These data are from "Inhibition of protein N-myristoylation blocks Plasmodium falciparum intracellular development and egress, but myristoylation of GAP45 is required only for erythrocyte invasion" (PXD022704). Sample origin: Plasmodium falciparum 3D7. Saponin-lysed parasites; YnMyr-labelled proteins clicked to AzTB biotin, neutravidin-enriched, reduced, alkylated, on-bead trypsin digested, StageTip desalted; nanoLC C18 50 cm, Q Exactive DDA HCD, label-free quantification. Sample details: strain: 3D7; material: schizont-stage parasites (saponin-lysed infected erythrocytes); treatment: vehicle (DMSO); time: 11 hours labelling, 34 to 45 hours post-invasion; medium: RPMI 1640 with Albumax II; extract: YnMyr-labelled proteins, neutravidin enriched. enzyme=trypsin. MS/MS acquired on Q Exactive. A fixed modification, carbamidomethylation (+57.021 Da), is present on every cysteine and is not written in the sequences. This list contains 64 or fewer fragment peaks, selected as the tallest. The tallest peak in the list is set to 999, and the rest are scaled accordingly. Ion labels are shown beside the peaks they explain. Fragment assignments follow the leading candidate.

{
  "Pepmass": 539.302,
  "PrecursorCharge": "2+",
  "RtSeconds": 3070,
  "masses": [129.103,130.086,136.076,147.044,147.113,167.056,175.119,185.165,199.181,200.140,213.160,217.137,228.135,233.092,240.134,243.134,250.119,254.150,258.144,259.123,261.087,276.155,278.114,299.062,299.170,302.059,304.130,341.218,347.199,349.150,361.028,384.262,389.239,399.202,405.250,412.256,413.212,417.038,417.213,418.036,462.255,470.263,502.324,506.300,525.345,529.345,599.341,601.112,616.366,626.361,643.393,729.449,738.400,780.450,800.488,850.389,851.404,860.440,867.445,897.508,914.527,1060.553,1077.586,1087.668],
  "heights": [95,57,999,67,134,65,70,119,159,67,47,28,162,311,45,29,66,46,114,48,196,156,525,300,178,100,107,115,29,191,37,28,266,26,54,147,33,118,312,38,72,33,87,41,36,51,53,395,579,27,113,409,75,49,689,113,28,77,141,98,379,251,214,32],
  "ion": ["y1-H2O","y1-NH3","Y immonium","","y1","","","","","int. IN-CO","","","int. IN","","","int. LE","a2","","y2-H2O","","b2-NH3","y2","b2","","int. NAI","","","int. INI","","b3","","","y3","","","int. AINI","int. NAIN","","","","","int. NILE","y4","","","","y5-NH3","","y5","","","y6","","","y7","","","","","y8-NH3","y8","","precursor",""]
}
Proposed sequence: YNAINILEK
Assignment confidence: 99%
Bond coverage: 8 of 8; Organism: Plasmodium falciparum; Stretches of unproven order: none